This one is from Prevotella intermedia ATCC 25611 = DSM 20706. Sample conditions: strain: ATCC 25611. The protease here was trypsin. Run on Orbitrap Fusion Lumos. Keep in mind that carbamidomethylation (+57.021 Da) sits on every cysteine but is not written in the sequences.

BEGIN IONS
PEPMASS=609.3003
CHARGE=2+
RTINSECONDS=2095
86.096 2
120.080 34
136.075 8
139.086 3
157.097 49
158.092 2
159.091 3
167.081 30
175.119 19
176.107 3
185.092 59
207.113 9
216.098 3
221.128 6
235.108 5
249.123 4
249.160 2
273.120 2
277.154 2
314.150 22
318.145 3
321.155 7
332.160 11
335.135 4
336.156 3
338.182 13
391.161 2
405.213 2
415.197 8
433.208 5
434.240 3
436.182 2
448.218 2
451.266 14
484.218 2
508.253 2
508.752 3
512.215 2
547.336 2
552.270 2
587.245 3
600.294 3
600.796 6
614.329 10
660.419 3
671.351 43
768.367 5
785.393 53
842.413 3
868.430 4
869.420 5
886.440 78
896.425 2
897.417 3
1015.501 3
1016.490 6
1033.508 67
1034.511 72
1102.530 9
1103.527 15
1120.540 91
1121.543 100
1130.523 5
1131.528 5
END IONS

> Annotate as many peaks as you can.
y1 +R 175.12 | y2 +Y 338.18 | y3 +I 451.27 | y4 +Y 614.33 | y5 +G 671.35 | y6 +N 785.39 | y7 +T 886.44 | y8 +F 1033.51 | y9 +S 1120.54 | b2 +PS 185.09 | b3 +F 332.16 | b4 +T 433.21 | y1-17 158.09 | y2-17 321.16 | y3-17 434.24 | y6-17 768.37 | y7-18 868.43 | y7-17 869.42 | y8-18 1015.50 | y8-17 1016.49 | y8-18^2 508.25 | y9-18 1102.53 | b2-18 167.08 | b3-18 314.15 | b4-18 415.20 | b6-17 587.25 | a2 157.10 | a4 405.21 | prec-18^2 600.29 | internal SF-28 207.11 | internal TN 216.10 | internal FT-28 221.13 | internal SF 235.11 | internal FT 249.12 | internal YI-28 249.16 | internal TNG 273.12 | internal YI 277.15 | internal SFT-18 318.15 | internal NGY 335.14 | internal SFT 336.16 | internal TNGY 436.18 | internal NGYI 448.22 | L/I immonium 86.10 | F immonium 120.08 | Y immonium 136.08 | y8 iso1 1034.51 | y9 iso1 1121.54

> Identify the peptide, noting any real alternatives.
PSFTNGYIYR
Assignment confidence: 0.99

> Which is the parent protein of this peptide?
TonB-dependent receptor (CTM58_08615, A0A2M8TW07), residues 257 to 266 (shared; other genes: 12).

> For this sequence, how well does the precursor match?
Calculated m/z: 609.3011; error: -1.3 ppm.

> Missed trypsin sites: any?
Zero.

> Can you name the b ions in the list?
b2, b3 and b4.